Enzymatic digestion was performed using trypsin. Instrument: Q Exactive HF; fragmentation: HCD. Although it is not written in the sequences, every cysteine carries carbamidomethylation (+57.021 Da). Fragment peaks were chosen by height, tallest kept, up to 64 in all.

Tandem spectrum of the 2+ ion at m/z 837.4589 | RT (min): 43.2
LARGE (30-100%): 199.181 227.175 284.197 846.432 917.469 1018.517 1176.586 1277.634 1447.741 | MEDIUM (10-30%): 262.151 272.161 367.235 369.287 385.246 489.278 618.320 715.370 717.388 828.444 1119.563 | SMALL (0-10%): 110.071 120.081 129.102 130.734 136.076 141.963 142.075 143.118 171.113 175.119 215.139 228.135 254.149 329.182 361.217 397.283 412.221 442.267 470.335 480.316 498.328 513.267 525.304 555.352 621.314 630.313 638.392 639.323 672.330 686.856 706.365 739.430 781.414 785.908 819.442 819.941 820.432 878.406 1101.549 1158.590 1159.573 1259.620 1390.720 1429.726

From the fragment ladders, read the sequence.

The precursor, m/z 837.4589 with charge state 2+, has neutral mass 1672.903 Da.

Reading the y ions from the C-terminus, with water plus a proton (19.018) as the start:
y1 175.119: +156.101 = R
y2 262.151: +87.032 = S
y3 361.217: +99.066 = V
y4 489.278: +128.061 = Q
y5 618.320: +129.042 = E
y6 717.388: +99.068 = V
y7 846.432: +129.044 = E
y8 917.469: +71.037 = A
y9 1018.517: +101.048 = T
y10 1119.563: +101.046 = T
y11 1176.586: +57.023 = G
y12 1277.634: +101.048 = T
y13 1390.720: +113.086 = L/I
y14 1447.741: +57.021 = G
The last y ion falls 226.17 short of MH+, which corresponds to maybe L/I + L/I

Here is the b series, read from the N-terminus and starting from a proton (1.007):
b2 227.175: +226.168 = maybe L/I + L/I
b3 284.197: +57.022 = G
b4 397.283: +113.086 = L/I
b5 498.328: +101.045 = T
b6 555.352: +57.024 = G

What the steps support is {226.168}GLTGTTAEVEQVSR; they leave the rest open. I and L are not distinguished.

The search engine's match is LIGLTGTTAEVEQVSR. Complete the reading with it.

226.168 Da is LI, whose residues add up to 226.168.
Peptide mass: 1672.900 Da (calculated).

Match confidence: high, 99%
Annotated peaks: 143.12 IG-28 internal, 171.11 IG internal, 175.12 y1, 199.18 a2, 215.14 LT internal, 227.18 b2, 228.14 QV internal, 254.15 GLT-18 internal, 262.15 y2, 272.16 GLT internal, 284.20 b3, 329.18 GLTG internal, 361.22 y3, 369.29 a4, 385.25 IGLT internal, 397.28 b4, 470.34 a5, 480.32 b5-18, 489.28 y4, 498.33 b5, 555.35 b6, 618.32 y5, 630.31 y12-18^2, 638.39 b7-18, 639.32 y12^2, 686.86 y13-18^2, 715.37 y14-18^2, 717.39 y6, 739.43 b8-18, 828.44 parent-18^2, 846.43 y7, 917.47 y8, 1018.52 y9, 1101.55 y10-18, 1119.56 y10, 1176.59 y11, 1259.62 y12-18, 1277.63 y12, 1390.72 y13, 1429.73 y14-18, 1447.74 y14